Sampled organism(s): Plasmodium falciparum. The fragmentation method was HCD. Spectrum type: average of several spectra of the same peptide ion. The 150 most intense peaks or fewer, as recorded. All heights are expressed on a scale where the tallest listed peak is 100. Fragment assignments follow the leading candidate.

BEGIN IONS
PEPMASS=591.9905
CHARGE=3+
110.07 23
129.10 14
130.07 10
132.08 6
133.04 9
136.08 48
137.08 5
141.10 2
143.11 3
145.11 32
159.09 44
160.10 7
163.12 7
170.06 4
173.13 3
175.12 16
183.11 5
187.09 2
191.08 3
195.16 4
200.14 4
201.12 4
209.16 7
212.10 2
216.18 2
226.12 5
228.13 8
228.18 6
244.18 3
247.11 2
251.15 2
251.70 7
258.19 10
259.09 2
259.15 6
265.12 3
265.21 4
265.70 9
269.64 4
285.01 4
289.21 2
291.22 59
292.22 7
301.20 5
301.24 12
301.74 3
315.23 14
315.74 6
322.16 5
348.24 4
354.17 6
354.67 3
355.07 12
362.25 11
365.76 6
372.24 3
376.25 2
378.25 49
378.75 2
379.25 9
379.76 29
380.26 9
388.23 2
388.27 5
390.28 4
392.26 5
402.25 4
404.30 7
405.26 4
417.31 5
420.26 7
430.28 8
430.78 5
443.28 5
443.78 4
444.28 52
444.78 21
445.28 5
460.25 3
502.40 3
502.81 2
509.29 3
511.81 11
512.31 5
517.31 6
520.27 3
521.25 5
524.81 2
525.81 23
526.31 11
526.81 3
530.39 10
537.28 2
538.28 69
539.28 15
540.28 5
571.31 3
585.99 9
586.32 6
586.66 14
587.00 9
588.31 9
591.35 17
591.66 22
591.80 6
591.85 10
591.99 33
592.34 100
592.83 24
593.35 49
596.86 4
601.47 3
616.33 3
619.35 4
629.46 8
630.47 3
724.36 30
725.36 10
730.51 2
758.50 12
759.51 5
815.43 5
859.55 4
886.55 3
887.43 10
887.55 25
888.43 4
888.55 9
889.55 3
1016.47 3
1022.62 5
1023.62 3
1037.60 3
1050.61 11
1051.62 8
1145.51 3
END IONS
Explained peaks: immonium C(cam) = 133.04, immonium Y = 136.08, immonium Y isotope = 137.08, tag ion = 145.11, immonium W = 159.09, immonium W isotope = 160.10, b1^2 = 209.16, EE internal = 259.09, b2^2 = 265.70, y3^2 = 269.64, y1 = 291.22, y1 isotope = 292.22, b3^2 = 315.23, b3^2 isotope = 315.74, y4-NH3^2 = 354.17, y4-NH3^2 isotope = 354.67, y2 = 378.25, y2 isotope = 379.25, b4^2 = 379.76, b4^2 isotope = 380.26, b1 = 417.31, b5^2 = 444.28, b5^2 isotope = 444.78, b5^2 2nd isotope = 445.28, a2 = 502.40, y3-H2O = 520.27, y3-NH3 = 521.25, b6^2 = 525.81, b6^2 isotope = 526.31, b6^2 2nd isotope = 526.81, b2 = 530.39, y3 = 538.28, y3 isotope = 539.28, y3 2nd isotope = 540.28, parent-H2O^3 = 585.99, parent-H2O^3 isotope = 586.32, parent^3 = 591.99, a3 = 601.47, b3 = 629.46, b3 isotope = 630.47, y4 = 724.36, y4 isotope = 725.36, a4 = 730.51, b4 = 758.50, b4 isotope = 759.51, a5 = 859.55, y5 = 887.43, b5 = 887.55, y5 isotope = 888.43, b5 isotope = 888.55, b5 2nd isotope = 889.55, y6 = 1016.47, a6 = 1022.62, a6 isotope = 1023.62, b6 = 1050.61, b6 isotope = 1051.62, y7 = 1145.51
Likeliest peptide: [iTRAQ4plex]-K[iTRAQ4plex]IVEEYWC[Carbamidomethyl]SK[iTRAQ4plex]
Confidence in the match: 99%
Calculated mass: 1772.9497 Da
Explained intensity: 56%
Residues the ladder does not order: none